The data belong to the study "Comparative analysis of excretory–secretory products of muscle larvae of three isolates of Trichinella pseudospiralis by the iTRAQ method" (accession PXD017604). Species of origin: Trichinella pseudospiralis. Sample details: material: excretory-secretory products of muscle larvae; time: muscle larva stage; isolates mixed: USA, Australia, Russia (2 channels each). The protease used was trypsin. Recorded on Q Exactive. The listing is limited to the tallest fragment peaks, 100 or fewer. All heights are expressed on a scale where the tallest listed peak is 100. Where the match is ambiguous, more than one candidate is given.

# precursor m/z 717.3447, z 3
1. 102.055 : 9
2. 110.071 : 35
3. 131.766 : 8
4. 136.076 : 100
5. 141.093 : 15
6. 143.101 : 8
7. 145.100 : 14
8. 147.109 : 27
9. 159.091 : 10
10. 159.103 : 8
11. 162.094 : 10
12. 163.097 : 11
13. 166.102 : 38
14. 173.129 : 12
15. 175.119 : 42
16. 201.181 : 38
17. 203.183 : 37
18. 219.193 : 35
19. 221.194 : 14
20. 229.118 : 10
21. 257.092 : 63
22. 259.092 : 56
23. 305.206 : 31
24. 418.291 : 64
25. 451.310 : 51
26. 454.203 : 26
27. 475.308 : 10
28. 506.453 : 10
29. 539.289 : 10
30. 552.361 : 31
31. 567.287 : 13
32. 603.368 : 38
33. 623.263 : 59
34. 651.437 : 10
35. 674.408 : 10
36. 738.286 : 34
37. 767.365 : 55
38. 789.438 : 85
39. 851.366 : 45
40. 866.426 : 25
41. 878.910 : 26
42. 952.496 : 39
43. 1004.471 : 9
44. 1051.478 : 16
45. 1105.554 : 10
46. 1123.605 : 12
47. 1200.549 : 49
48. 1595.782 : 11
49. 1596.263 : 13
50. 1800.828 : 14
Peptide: [+304.2054]-LGQADYM[+15.9949]SLLDAC[+45.9877]VER (99%)
Error: -1.8 ppm; Explained intensity: 39%; Cleavages seen: 11 of 15; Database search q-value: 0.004; Neutral mass: 2149.012 Da; Peptide ends: one end was not made by the enzyme
Matched peaks: 136.076 imm. Y | 789.438 b5 | 418.291 b1 | 623.263 y5 | 851.366 y7 | 175.119 y1 | 952.496 b6 | 603.368 b3 | 738.286 y6 | 1051.478 y9 | 475.308 b2 | 674.408 b4 | 102.055 imm. E